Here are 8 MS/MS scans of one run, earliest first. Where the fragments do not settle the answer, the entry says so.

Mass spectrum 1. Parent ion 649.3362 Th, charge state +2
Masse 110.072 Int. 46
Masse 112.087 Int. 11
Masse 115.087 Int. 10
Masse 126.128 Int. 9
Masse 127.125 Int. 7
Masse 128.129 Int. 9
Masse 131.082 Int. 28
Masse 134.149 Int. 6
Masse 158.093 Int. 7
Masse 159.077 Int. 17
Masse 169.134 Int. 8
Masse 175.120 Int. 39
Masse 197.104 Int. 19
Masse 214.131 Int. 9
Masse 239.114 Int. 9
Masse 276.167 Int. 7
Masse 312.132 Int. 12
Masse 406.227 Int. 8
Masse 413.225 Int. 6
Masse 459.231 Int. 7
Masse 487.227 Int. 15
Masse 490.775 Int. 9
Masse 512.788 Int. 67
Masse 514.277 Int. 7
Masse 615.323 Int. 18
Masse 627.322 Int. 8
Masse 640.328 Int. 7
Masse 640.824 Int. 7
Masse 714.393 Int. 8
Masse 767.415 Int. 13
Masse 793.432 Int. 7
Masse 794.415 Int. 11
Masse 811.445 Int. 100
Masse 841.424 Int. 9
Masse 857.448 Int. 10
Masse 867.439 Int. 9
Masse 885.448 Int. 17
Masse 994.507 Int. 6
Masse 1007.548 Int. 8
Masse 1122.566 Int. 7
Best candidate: SADGRPVTTHTR (confidence 99%)
PTMs: none
Order taken from the database: S1-A2, G4-R5
Peaks accounted for:
811.45: y7
512.79: y9++
110.07: imm. H
175.12: y1
131.08: a2
615.32: y5
885.45: b9
159.08: b2
487.23: b5
112.09: imm. R-NH3
794.42: y7-NH3
857.45: a9
867.44: b9-H2O
214.13: internal-GR
239.11: internal-TH
406.23: y7++
714.39: y6
1007.55: y9-NH3
514.28: y4
793.43: y7-H2O
276.17: y2
158.09: y1-NH3
640.82: parent-NH3++
1122.57: y10-NH3
640.33: parent-H2O++
459.23: a5
413.23: y3

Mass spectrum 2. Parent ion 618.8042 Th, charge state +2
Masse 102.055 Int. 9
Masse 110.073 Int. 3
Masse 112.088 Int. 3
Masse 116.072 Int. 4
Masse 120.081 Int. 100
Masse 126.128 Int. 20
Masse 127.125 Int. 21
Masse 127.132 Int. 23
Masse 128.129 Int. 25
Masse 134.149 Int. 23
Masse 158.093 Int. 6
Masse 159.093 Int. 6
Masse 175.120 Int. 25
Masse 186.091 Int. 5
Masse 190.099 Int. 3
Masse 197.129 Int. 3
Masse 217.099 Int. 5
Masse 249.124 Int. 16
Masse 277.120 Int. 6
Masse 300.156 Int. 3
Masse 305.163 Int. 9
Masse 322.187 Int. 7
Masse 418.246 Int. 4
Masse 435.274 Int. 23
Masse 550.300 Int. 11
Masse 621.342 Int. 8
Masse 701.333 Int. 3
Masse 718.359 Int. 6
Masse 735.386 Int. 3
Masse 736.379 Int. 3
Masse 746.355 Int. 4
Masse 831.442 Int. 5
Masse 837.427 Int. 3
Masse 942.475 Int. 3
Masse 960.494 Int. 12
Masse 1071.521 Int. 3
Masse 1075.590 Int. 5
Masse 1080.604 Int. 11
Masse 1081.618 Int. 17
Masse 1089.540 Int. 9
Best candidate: FEELN[-17.0265]ADLFR (confidence 75%)
Peaks accounted for:
120.08: imm. F
175.12: y1
435.27: y3
249.12: a2
960.49: y8
550.30: y4
1089.54: y9
102.06: imm. E
305.16: y2-NH3
621.34: y5
322.19: y2
277.12: b2
718.36: y6
158.09: y1-NH3
831.44: y7
418.25: y3-NH3
112.09: imm. R-NH3
942.48: y8-H2O
1071.52: y9-H2O
701.33: y6-NH3
300.16: internal-ADL

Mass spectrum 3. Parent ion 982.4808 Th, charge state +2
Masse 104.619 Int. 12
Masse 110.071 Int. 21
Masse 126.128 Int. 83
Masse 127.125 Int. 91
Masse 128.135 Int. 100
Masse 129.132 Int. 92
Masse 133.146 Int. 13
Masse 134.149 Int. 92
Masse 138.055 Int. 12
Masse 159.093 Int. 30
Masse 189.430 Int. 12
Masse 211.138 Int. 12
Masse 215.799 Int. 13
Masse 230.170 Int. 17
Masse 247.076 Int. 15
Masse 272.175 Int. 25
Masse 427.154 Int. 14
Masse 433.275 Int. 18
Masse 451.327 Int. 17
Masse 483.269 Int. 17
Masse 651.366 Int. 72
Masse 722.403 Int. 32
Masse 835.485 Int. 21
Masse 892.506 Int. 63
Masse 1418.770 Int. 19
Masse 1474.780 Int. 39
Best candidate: MDGWGGPEELGLAPAPNPR (confidence 90%)
PTMs: none
Order taken from the database: M1-D2, G3-W4, G5-L10, P14-A15, P16-N17, P18-R19
Peaks accounted for:
651.37: y6
892.51: y9
1474.78: y15
722.40: y7
159.09: imm. W
272.18: y2
835.49: y8
483.27: y4
247.08: b2

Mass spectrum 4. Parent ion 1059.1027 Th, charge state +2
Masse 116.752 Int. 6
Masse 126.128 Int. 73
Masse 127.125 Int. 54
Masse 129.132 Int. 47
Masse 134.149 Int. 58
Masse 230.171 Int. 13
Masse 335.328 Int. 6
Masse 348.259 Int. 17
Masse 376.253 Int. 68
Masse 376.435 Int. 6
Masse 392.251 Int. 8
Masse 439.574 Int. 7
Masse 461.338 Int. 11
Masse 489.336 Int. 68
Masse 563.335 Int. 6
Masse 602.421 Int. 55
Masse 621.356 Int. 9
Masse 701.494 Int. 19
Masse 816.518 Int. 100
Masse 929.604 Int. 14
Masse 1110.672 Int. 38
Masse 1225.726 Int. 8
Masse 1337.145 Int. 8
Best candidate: QQVYFFLFNDVLIITKK isolated at M+1 (confidence 85%)
PTMs: none
Order taken from the database: Q1-N9, D10-L12, T15-K17
Peaks accounted for:
489.34: y4
376.25: y3
602.42: y5
929.60: y8

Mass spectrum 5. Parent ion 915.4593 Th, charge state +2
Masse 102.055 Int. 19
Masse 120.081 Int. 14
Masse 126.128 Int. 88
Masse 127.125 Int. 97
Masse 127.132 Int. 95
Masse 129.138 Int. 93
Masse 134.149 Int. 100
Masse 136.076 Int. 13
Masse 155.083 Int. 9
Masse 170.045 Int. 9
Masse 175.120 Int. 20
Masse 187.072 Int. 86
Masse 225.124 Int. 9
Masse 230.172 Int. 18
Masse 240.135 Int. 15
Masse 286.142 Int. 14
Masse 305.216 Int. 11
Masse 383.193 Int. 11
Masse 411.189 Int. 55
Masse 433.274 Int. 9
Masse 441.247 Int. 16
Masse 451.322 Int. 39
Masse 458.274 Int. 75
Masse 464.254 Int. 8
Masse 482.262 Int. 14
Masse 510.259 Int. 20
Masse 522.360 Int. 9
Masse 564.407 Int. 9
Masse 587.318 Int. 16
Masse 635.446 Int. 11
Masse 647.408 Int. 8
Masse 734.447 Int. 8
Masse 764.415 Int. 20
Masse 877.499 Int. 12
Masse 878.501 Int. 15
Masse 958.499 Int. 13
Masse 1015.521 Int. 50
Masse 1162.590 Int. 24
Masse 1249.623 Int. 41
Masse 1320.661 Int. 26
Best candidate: Q[-17.0265]LGEVASFGGSNIEPSVR (confidence 70%)
Peaks accounted for:
458.27: y4
411.19: b4
1015.52: y10
1249.62: y12
1320.66: y13
1162.59: y11
510.26: b5
175.12: y1
102.06: imm. E
587.32: y5
441.25: y4-NH3
120.08: imm. F
286.14: internal-GEV
482.26: a5
958.50: y9
383.19: a4
225.12: b2

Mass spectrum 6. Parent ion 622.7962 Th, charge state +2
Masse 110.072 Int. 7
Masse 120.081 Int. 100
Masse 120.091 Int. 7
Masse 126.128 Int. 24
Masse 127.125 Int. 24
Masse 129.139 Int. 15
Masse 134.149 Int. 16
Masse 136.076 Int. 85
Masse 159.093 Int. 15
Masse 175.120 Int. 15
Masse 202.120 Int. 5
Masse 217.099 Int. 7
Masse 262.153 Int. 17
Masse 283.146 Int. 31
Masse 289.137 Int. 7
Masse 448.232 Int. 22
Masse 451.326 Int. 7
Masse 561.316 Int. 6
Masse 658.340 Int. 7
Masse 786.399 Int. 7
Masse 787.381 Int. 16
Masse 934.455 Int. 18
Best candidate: FYFEN[-17.0265]LWSR (confidence 75%)
Peaks accounted for:
120.08: imm. F
136.08: imm. Y
283.15: a2
448.23: y3
934.46: y7
262.15: y2
787.38: y6
159.09: imm. W
175.12: y1
658.34: y5
561.32: y4

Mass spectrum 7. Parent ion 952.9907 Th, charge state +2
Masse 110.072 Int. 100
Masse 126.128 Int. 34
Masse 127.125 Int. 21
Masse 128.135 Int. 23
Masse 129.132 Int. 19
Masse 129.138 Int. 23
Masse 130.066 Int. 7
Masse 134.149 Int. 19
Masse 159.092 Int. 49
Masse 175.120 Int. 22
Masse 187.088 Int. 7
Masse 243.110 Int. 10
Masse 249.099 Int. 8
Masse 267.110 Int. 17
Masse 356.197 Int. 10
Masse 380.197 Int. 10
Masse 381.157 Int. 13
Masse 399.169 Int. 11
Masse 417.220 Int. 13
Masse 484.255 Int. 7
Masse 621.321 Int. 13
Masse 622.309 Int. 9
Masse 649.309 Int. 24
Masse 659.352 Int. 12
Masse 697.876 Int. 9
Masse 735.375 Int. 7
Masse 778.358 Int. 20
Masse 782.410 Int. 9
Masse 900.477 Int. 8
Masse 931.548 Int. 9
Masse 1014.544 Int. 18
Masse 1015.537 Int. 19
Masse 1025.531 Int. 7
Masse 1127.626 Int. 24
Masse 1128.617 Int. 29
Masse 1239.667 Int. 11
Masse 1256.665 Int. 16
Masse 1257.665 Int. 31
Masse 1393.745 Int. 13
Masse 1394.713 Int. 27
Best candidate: Q[-17.0265]TWIHEINQILENQR (confidence 70%)
Peaks accounted for:
110.07: imm. H
159.09: imm. W
649.31: b5
1127.63: y9
175.12: y1
778.36: b6
1014.54: y8
267.11: internal-HE
1256.67: y10
417.22: y3
1393.75: y11
381.16: b3-H2O
621.32: a5
659.35: y5
399.17: b3
1239.67: y10-NH3
380.20: internal-IHE
356.20: internal-INQ
243.11: internal-NQ
249.10: internal-HE-H2O
900.48: y7

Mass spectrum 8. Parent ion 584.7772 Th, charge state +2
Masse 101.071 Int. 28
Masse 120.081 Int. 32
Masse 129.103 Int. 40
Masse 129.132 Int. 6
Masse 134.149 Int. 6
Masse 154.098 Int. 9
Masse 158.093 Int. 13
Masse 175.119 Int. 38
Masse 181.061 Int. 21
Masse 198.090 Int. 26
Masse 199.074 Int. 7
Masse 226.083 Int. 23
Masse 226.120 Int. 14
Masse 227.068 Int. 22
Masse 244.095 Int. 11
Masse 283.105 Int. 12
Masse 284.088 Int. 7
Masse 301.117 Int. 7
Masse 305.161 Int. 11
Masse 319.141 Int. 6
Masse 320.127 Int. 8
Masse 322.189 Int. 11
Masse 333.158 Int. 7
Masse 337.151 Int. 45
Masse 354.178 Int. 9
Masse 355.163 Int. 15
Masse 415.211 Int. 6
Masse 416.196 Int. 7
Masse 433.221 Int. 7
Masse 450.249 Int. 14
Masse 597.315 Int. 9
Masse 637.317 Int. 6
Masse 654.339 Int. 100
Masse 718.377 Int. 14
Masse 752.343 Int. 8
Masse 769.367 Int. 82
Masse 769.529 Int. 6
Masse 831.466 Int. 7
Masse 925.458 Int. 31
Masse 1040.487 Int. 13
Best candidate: QDGVDGFQFR (confidence 99%)
PTMs: none
Order taken from the database: none
Peaks accounted for:
654.34: y5
769.37: y6
175.12: y1
120.08: imm. F
925.46: y8
101.07: a1
226.08: b2-H2O
227.07: b2-NH3
450.25: y3
158.09: y1-NH3
1040.49: y9
283.11: b3-H2O
305.16: y2-NH3
322.19: y2
244.10: b2
597.32: y4
752.34: y6-NH3
320.13: internal-DGF
333.16: internal-GFQ
433.22: y3-NH3
284.09: b3-NH3
301.12: b3
637.32: y5-NH3

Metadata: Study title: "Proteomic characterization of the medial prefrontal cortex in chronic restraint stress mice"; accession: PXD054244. The sample was obtained from Mus musculus. The sample: material: medial prefrontal cortex. Digest: trypsin. Instrument: Orbitrap Fusion Lumos.